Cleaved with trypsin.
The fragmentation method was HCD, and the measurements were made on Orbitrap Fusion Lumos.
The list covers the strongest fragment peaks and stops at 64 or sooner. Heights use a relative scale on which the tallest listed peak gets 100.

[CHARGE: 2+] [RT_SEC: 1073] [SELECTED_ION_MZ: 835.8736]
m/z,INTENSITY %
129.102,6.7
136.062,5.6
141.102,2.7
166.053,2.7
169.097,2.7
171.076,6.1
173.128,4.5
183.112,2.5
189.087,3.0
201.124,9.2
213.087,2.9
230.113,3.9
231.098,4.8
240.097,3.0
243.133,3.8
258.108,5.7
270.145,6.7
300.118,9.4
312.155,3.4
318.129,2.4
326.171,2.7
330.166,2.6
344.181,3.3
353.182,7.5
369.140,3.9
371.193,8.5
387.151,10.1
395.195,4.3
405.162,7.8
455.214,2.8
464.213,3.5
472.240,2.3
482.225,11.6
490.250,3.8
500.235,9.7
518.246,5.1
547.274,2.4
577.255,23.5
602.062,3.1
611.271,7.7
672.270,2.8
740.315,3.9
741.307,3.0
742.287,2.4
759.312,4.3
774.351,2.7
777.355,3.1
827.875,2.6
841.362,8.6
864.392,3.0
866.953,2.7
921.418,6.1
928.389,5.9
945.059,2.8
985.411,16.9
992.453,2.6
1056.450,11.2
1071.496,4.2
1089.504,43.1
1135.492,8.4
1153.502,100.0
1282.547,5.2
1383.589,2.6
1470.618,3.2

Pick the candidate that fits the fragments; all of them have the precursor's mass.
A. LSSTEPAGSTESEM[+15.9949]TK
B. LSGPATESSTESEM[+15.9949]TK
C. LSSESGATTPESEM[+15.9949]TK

The peptide is LSSTEPAGSTESEM[+15.9949]TK (A). Totals of matched b and y ions: 14 for A, 7 for B and 6 for C.

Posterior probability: 99%
Ion assignments: 395.195 (y3); 611.271 (y5); 740.315 (y6); 841.362 (y7); 928.389 (y8); 985.411 (y9); 1056.450 (y10); 1153.502 (y11); 577.255 (y11++); 1282.547 (y12); 1383.589 (y13); 1470.618 (y14); 201.124 (b2); 518.246 (b5); 129.102 (y1-H2O); 547.274 (y5-CH4SO); 864.392 (y8-CH4SO); 921.418 (y9-CH4SO); 992.453 (y10-CH4SO); 1089.504 (y11-CH4SO); 1135.492 (y11-H2O); 183.112 (b2-H2O); 270.145 (b3-H2O); 371.193 (b4-H2O); 500.235 (b5-H2O); 173.128 (a2); 490.250 (a5); 141.102 (int. PA-CO); 169.097 (int. PA); 171.076 (int. ST-H2O); 189.087 (int. ST); 213.087 (int. TE-H2O); 231.098 (int. TE); 300.118 (int. STE-H2O); 318.129 (int. STE); 405.162 (int. SSTE)